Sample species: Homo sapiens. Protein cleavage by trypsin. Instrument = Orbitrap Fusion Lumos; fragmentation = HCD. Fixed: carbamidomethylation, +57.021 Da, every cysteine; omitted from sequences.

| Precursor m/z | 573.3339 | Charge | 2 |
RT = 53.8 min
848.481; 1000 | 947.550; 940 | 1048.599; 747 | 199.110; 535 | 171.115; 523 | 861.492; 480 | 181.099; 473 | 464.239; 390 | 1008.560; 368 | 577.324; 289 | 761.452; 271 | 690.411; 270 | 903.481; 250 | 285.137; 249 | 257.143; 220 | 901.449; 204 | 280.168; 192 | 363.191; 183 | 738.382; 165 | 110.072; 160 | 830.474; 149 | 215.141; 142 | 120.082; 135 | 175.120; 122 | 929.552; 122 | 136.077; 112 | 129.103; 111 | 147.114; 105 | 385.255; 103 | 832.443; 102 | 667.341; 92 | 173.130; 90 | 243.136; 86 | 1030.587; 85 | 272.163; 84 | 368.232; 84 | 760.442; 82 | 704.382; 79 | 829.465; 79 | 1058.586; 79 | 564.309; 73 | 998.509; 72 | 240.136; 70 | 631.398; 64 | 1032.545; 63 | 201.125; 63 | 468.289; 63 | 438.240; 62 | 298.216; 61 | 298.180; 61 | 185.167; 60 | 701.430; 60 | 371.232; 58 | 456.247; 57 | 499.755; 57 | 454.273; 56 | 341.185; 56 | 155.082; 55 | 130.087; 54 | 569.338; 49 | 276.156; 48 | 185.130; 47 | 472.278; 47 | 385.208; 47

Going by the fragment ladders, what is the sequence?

The precursor's neutral mass is 1144.653 Da, given m/z 573.3339 and charge 2+.

For the y series, read from the C-terminus and start from water plus a proton (19.018):
y1 147.114: +128.096 = K
y2 276.156: +129.042 = E
y3 363.191: +87.035 = S
y4 464.239: +101.048 = T
y5 577.324: +113.085 = L/I
y6 690.411: +113.087 = L/I
y7 761.452: +71.041 = A
y8 848.481: +87.029 = S
y9 947.550: +99.069 = V
y10 1048.599: +101.049 = T
Intact peptide (MH+) less the final y ion: 97.06 = P

With a proton (1.007) as the starting point, the b ladder from the N-terminus reads:
b2 199.110: +198.103 = a gap (could be P + T, in either order)
b3 298.180: +99.070 = V
b4 385.208: +87.028 = S
b5 456.247: +71.039 = A
b6 569.338: +113.091 = L/I

So the match is PTVSALLTSEK, and its mass works out to 1144.634 Da. The ladders do not distinguish L from I.

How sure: fairly confident
Peak assignments:
y(1)-H2O: 129.10
y(1)-NH3: 130.09
y(1): 147.11
a(2): 171.12
int(TV-CO): 173.13
b(2)-H2O: 181.10
int(AL): 185.13
b(2): 199.11
int(TV): 201.13
int(LT): 215.14
int(SAL): 272.16
y(2): 276.16
b(3)-H2O: 280.17
b(3): 298.18
int(ALL): 298.22
y(3): 363.19
int(VSAL): 371.23
b(4): 385.21
b(5)-H2O: 438.24
b(5): 456.25
y(4): 464.24
b(6): 569.34
y(5): 577.32
y(6): 690.41
y(7): 761.45
y(8)-H2O: 830.47
y(8): 848.48
y(9): 947.55
y(10)-H2O: 1030.59
y(10): 1048.60